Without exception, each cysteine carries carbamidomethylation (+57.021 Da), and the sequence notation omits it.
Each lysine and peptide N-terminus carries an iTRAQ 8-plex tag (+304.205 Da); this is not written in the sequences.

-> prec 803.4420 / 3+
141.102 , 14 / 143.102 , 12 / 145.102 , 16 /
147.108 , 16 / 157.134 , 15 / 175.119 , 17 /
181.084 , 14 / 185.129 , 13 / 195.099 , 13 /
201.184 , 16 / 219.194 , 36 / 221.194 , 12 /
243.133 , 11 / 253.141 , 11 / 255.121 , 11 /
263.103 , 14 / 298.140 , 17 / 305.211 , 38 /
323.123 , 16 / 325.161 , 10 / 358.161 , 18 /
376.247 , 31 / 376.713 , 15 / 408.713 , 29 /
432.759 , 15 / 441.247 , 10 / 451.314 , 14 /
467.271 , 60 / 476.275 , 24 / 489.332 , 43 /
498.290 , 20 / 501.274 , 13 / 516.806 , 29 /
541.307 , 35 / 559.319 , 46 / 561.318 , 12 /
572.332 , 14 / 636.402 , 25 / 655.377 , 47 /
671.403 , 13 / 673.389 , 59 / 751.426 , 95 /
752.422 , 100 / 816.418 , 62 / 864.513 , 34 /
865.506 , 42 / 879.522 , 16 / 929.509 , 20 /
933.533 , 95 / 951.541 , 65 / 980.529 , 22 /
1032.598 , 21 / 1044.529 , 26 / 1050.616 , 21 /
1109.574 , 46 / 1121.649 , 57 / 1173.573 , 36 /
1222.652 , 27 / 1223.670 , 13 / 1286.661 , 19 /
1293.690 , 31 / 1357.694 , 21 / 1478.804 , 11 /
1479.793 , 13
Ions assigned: y1 +R = 175.119; b1 +A = 376.247; b2 +L = 489.332; b3 +F = 636.402; b4 +D = 751.426; b5 +L = 864.513; b6 +S = 951.541; b7 +V = 1050.616; b8 +A = 1121.649; b6-H2O = 933.533; b7-H2O = 1032.598; intact tag = 305.211
Proposed peptide: ALFDLSVAIENLPMHFMR (0.90)
Molecular formula: C103[13C]7H174N27[15N]O28S2
Calculated monoisotopic mass: 2407.2699 Da
Mass error: +14.2 ppm
Share of listed intensity explained: 30%
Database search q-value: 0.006
Protein: Uncharacterized protein (PHATRDRAFT_26635, B7FV45)
Position in protein: 261-278
Taxon: Phaeodactylum tricornutum
Measured neutral mass: 2407.304 Da

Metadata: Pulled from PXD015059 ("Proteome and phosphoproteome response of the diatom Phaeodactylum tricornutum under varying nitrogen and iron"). The origin of the sample is Phaeodactylum tricornutum. Sample details: material: cells. Proteolysis was carried out with trypsin. Instrument of acquisition: LTQ Orbitrap Velos.